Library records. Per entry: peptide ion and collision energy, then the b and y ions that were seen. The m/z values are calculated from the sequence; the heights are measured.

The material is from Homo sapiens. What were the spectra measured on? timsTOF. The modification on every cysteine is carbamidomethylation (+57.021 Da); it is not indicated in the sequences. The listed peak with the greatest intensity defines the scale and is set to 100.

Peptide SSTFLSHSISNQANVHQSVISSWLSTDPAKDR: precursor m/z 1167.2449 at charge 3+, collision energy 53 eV
586.331	68	y5
623.304	69	b6
737.850	64	b14++
760.362	56	b7
802.405	33	y7
889.437	59	y8
963.459	28	b18++
963.987	97	y17++
1002.521	20	y9
1047.510	78	b10
1069.535	71	b20++
1170.091	60	y21++
1306.149	100	b24++
1362.665	26	y12
1370.686	56	y25++
1457.702	47	b27++
1661.849	25	y15

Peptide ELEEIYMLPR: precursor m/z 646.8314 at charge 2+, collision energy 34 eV
272.172	100	y2
385.256	48	y3
501.219	43	b4
516.296	41	y4
679.360	63	y5
792.444	35	y6
921.486	48	y7
1050.529	37	y8

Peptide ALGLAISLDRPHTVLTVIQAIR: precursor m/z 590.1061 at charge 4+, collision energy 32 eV
359.240	60	y3
426.271	54	b5
487.299	45	y4
539.355	63	b6
557.353	43	y10++
600.383	86	y5
625.883	72	y11++
673.383	82	b13++
699.451	100	y6
739.471	52	b8
800.499	50	y7
809.973	62	y14++
829.983	21	b16++
866.515	77	y15++
879.517	73	b17++
910.031	64	y16++
913.583	87	y8
966.573	57	y17++
1002.092	59	y18++

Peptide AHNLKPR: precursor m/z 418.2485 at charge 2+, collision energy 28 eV
209.103	47	b2
272.172	20	y2
323.146	53	b3
400.267	50	y3
513.351	27	y4
627.394	100	y5
661.378	5	b6

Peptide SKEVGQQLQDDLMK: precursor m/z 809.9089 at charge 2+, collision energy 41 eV
501.267	42	b5
506.264	38	y4
1118.551	63	y9
1175.573	79	y10
1274.641	100	y11

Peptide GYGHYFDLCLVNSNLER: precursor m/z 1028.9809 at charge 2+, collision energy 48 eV
415.172	81	b4
531.289	100	y4
578.236	47	b5
618.321	73	y5
725.304	74	b6
732.363	26	y6
831.432	60	y7
840.331	9	b7
953.415	50	b8
1104.547	38	y9
1226.530	52	b10
1325.598	29	b11
1439.641	10	b12

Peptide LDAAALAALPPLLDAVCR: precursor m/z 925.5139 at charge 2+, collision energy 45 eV
434.218	39	y3
505.255	36	y4
626.351	25	b7
697.388	100	b8
943.503	22	y8
1040.556	47	y9
1153.640	30	y10
1295.714	20	y12

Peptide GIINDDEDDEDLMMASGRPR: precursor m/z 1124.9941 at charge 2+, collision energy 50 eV
572.326	38	y5
1018.528	54	y9
1231.460	54	b11
1344.544	85	b12
1377.625	100	y12

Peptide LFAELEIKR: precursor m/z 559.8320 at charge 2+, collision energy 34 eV
261.160	25	b2
332.197	42	b3
416.298	20	y3
461.239	13	b4
545.341	16	y4
658.425	59	y5
703.366	12	b6
787.467	41	y6
858.504	100	y7
1005.573	21	y8

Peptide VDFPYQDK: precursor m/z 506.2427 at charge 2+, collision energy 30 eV
390.198	50	y3
553.262	61	y4
622.287	38	b5
650.314	100	y5
750.346	80	b6
797.383	51	y6
912.410	74	y7

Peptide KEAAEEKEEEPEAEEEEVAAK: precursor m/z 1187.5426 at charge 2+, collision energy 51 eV
646.341	93	y6
786.399	100	b7
915.442	32	b8
1173.527	12	b10
1201.558	44	y11

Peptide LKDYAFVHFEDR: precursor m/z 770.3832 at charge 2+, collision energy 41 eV
242.186	15	b2
290.146	19	y2
357.213	39	b3
419.188	70	y3
520.277	16	b4
566.257	40	y4
591.314	26	b5
703.316	100	y5
738.382	9	b6
802.384	43	y6
837.451	15	b7
949.453	26	y7
974.509	9	b8
1020.490	50	y8
1121.578	12	b9
1183.553	19	y9
1250.620	11	b10
1298.580	36	y10
1365.647	5	b11

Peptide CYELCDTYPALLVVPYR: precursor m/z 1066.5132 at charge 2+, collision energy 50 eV
435.235	92	y3
453.144	60	b3
534.303	100	y4
566.228	65	b4
726.259	83	b5
746.456	45	y6
1027.630	63	y9
1190.693	18	y10